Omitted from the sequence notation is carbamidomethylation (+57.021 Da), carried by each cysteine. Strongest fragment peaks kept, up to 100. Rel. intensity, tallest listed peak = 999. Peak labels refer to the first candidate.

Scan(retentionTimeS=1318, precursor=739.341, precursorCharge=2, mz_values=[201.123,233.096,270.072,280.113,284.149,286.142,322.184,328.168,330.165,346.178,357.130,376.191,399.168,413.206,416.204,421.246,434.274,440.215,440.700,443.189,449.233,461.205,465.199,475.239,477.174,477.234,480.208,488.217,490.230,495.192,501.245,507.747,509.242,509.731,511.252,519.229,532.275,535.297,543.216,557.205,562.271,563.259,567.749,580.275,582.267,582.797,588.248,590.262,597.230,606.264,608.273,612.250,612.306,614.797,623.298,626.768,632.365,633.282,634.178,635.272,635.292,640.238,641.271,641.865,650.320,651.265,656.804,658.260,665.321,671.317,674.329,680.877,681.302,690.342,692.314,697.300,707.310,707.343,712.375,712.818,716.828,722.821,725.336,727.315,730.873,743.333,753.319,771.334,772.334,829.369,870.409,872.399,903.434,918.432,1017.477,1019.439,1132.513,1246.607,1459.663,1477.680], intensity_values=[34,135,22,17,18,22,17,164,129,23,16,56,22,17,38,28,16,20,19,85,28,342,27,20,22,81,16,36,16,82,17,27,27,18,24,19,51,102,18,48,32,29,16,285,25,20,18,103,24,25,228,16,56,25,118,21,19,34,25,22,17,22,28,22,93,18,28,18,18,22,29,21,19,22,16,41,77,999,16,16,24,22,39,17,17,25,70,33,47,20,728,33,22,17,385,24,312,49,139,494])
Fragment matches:
ion	m/z
b2	233.096
y2	322.184
b3-H2O	328.168
internal TLD	330.165
b3	346.178
b4	461.205
internal TLDF	477.234
y8^2	509.242
y4	535.297
a5	580.275
b5-H2O	590.262
b5	608.273
y10^2	623.298
y5	650.320
y6	707.343
b6-H2O	753.319
b6	771.334
y7	870.409
y8	1017.477
y9	1132.513
prec	1477.680
Suggested sequence: MTLDFYGDNVFR
ID confidence: 99%
PTMs: none | Theoretical neutral mass: 1476.6708 Da | Explained intensity: 68% | Cleavages seen: 8 of 11 | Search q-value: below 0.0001 | Protein: Glycoside hydrolase family 31 (Amuc_1008, B2UQU9) | Position in protein: 65-76 | Protein's organism: Akkermansia muciniphila

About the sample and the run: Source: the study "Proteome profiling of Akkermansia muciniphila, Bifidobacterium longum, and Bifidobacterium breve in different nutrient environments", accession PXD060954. The sample derives from Akkermansia muciniphila ATCC BAA-835. Protease used: trypsin. The data come from timsTOF Pro.